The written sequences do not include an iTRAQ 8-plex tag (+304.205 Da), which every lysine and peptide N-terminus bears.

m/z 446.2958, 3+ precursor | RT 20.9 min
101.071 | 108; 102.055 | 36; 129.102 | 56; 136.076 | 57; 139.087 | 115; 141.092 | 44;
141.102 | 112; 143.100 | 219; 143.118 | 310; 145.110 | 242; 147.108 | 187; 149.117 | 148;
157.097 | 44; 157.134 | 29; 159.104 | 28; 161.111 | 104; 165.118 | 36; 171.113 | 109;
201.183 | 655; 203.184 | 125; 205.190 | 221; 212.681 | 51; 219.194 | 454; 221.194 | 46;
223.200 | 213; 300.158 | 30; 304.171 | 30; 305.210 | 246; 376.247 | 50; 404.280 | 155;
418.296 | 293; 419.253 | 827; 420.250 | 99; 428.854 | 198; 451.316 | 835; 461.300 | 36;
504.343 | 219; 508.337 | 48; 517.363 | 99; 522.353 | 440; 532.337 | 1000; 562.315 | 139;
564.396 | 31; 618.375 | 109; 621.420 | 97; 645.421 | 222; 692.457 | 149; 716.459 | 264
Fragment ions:
ion	m/z
y1 +K	451.316
y2 +A	522.353
y3 +V	621.420
y4 +A	692.457
b1 +N	419.253
b2 +L	532.337
b3 +I	645.421
b4 +A	716.459
a2	504.343
internal AV-CO	143.118
internal AV	171.113
cleaved tag	305.210
Proposed peptides:
1. NLIAVAK	99%
Formula: C47[13C]14H109N15[15N]2O15
Theoretical neutral mass: 1335.8699 Da
Mass error: -3.3 ppm
Share of listed intensity explained: 50%
Cleavages seen: 6 of 6
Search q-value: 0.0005
Protein: Vesicle amine transport 1 (A0A3Q1EEF1)
Protein positions: 311-317
Species: Acanthochromis polyacanthus
Stretches of unproven order: none

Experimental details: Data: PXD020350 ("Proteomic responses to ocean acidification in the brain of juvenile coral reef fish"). Biological source: Acanthochromis polyacanthus. Conditions of this sample: material: whole brain; time: juvenile, 5 weeks old; extract: protein, tryptic peptides, SCX fractionated; mixed channels: control and elevated CO2 (short-term, long-term, inter-generational) for sensitive and tolerant parental phenotypes. Digestion enzyme: trypsin. The instrument in this experiment was Q Exactive HF.